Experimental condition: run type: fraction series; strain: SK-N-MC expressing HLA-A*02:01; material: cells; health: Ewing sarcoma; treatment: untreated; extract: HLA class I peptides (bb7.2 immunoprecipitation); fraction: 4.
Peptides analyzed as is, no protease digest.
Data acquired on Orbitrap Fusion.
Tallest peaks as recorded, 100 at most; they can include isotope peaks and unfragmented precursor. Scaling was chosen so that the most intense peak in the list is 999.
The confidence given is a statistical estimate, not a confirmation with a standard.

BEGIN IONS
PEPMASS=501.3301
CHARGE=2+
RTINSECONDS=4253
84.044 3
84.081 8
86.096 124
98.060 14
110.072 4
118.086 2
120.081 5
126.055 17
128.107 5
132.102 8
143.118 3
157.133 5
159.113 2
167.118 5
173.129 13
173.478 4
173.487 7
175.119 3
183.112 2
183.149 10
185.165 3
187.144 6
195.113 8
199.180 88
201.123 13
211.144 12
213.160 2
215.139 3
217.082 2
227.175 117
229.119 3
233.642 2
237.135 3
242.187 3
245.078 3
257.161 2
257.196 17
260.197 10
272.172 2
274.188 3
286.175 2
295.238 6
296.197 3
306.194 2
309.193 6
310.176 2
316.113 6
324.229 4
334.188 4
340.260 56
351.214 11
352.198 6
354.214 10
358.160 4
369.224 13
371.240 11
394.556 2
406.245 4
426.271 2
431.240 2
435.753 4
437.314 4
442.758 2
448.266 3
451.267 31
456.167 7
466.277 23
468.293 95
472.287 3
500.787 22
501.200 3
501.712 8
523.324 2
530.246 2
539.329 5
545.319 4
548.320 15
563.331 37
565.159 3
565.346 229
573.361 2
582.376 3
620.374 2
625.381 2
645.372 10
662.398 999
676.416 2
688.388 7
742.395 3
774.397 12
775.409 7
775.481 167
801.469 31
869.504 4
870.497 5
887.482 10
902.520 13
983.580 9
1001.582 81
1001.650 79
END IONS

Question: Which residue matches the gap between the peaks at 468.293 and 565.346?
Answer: The gap comes to 97.053. The residue that fits is proline (P), residue mass 97.053.

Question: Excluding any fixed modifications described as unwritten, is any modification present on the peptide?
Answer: No, none.

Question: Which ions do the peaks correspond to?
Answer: 86.096 [imm(L/I)] | 118.086 [y1] | 167.118 [internal PP-CO] | 183.149 [internal LP-CO] | 195.113 [internal PP] | 199.180 [a2] | 211.144 [internal LP] | 227.175 [b2] | 257.161 [y2-NH3] | 274.188 [y2] | 324.229 [internal LLP] | 340.260 [b3] | 351.214 [internal PPR] | 354.214 [y3-NH3] | 371.240 [y3] | 437.314 [b4] | 448.266 [internal PPPR] | 451.267 [y4-NH3] | 468.293 [y4] | 545.319 [internal PPPPR] | 548.320 [y5-NH3] | 565.346 [y5] | 645.372 [y6-NH3] | 662.398 [y6] | 775.481 [y7] | 1001.650 [precursor]

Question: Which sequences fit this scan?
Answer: {"LLLPPPPRV": 0.99}

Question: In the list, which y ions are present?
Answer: y1, y2, y3, y4, y5, y6 and y7.

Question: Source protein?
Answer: Integrin alpha-5 (ITGA5, P08648), residues 31 to 39.